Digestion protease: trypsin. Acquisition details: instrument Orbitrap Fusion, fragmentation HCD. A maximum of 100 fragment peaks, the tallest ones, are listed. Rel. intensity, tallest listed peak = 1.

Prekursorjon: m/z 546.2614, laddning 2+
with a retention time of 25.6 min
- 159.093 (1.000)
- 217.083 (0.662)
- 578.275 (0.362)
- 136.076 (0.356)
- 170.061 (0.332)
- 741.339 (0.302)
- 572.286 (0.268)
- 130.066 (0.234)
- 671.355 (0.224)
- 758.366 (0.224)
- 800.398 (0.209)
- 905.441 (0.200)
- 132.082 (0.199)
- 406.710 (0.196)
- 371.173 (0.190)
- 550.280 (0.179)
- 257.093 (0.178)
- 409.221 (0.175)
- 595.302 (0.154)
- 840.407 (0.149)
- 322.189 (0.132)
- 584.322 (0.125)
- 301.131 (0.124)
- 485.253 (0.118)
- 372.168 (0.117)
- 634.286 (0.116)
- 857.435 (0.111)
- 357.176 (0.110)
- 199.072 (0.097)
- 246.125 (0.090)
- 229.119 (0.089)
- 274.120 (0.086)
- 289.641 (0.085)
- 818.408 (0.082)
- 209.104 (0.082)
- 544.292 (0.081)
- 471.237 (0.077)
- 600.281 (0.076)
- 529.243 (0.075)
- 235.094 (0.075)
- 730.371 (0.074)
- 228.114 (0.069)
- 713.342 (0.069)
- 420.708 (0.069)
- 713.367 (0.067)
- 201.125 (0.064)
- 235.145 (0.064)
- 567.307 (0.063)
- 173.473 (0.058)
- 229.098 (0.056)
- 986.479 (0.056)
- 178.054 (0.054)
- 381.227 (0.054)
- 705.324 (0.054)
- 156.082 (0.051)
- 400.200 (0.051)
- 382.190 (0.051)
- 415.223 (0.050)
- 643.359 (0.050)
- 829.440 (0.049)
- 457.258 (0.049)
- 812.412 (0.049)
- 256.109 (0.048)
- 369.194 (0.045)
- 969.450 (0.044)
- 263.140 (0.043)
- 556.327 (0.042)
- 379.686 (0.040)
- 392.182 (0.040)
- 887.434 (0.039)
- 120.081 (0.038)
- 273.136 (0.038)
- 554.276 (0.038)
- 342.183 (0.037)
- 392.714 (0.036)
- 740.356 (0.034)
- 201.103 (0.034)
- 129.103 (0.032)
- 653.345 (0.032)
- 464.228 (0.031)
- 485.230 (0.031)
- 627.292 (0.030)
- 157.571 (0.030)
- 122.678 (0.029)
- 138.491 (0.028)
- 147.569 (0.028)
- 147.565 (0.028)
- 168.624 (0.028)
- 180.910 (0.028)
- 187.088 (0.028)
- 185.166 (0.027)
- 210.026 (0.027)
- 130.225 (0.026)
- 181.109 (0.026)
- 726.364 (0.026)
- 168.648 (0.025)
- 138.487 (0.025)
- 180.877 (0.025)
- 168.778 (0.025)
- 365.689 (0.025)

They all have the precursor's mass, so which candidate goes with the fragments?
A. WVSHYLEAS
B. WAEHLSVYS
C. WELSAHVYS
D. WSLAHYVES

Option D: WSLAHYVES. Matched b and y ion counts: 2 for A, 2 for B, 2 for C and 11 for D.

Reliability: 99%
Annotated peaks:
* 235.094 = y2
* 634.286 = y5
* 705.324 = y6
* 818.408 = y7
* 905.441 = y8
* 274.120 = b2
* 595.302 = b5
* 758.366 = b6
* 379.686 = b6²⁺
* 857.435 = b7
* 986.479 = b8
* 217.083 = y2-H2O
* 800.398 = y7-H2O
* 887.434 = y8-H2O
* 256.109 = b2-H2O
* 369.194 = b3-H2O
* 740.356 = b6-H2O
* 246.125 = a2
* 567.307 = a5
* 730.371 = a6
* 829.440 = a7
* 322.189 = internal LAH
* 372.168 = internal AHY
* 392.182 = internal YVE
* 400.200 = internal HYV
* 409.221 = internal SLAH
* 471.237 = internal AHYV
* 485.253 = internal LAHY
* 529.243 = internal HYVE
* 136.076 = Y immonium
* 159.093 = W immonium